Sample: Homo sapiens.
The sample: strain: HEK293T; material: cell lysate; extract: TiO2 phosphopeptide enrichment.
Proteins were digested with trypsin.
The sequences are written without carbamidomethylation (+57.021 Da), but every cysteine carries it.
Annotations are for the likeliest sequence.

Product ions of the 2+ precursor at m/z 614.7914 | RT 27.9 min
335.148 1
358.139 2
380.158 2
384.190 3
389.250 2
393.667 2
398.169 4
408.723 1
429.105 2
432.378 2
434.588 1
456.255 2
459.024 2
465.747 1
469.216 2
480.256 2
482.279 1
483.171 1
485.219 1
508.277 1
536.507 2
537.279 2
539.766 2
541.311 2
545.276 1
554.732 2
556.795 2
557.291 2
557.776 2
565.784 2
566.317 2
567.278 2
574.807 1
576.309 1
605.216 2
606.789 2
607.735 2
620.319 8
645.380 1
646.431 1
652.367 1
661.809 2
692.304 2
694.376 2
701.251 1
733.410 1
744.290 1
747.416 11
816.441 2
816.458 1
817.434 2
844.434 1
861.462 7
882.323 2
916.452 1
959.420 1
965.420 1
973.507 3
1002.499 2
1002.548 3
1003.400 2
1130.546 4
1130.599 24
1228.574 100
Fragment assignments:
480.256	y4
537.279	y5 +G
747.416	y7 +PL
692.304	b6
816.441	y8-H3PO4
408.723	y8-H3PO4++
1002.499	y10-H3PO4
384.190	b4-H3PO4
965.420	b9-H2O
1228.574	p
Proposed peptides:
  KGES(+79.97)PLGSFAR	high
Modified residues: phosphorylation on S4; Chemical formula: C50H82N15O19P; Theoretical neutral mass: 1227.5649 Da; Explained intensity: 49%; Backbone bonds with an ion: 3 of 10; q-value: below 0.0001; Protein: Ankyrin repeat domain-containing protein 26 (ANKRD26, Q9UPS8); Residues: 8-18; Taxon: Homo sapiens; Order not fixed by the main ion series: K1-S4, P5-L6, S8-R11